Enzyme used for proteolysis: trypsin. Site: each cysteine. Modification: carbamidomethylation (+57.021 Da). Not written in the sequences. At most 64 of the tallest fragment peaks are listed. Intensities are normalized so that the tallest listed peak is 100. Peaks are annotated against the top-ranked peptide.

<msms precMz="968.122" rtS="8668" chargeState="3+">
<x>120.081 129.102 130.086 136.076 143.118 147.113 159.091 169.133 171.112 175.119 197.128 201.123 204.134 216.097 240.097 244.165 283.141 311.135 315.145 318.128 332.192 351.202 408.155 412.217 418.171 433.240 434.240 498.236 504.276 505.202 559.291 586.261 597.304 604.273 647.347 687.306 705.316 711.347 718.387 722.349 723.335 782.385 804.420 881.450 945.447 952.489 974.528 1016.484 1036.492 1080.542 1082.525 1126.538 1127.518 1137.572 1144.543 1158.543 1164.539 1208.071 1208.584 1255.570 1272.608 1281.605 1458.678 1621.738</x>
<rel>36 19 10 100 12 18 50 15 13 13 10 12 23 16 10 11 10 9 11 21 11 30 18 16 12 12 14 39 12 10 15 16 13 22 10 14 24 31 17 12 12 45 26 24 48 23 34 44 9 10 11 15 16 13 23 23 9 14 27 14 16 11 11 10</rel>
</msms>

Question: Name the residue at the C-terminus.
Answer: That is lysine (K).

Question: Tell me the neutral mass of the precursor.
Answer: It is 2901.344 Da, since (m/z − 1.00728) × 3 gives that value.

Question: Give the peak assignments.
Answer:
147.113	y1 +K
204.134	y2 +G
351.202	y3 +F
498.236	y4 +M(+15.99)
597.304	y5 +V
711.347	y6 +N
782.385	y7 +A
945.447	y8 +Y
1016.484	y9 +A
1144.543	y10 +Q
1272.608	y11 +Q
1458.678	y12 +W
1621.738	y13 +Y
723.335	b8
1281.605	b13
129.102	y1-H2O
130.086	y1-NH3
434.240	y4-CH4SO
647.347	y6-CH4SO
718.387	y7-CH4SO
881.450	y8-CH4SO
952.489	y9-CH4SO
1080.542	y10-CH4SO
1127.518	y10-NH3
1255.570	y11-NH3
418.171	b5-H2O
505.202	b6-H2O
604.273	b7-H2O
705.316	b8-H2O
169.133	internal-PV-CO
197.128	internal-PV
201.123	internal-VT
216.097	internal-SQ
315.145	internal-WQ
412.217	internal-PVSQ
722.349	internal-PVSQFY
120.081	F immonium
136.076	Y immonium
159.091	W immonium

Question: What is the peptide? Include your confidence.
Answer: GGYGTSVTPVSQFYWQQAYANVM(+15.99)FGK
Confidence in the match: near certain
Other possibilities: nothing close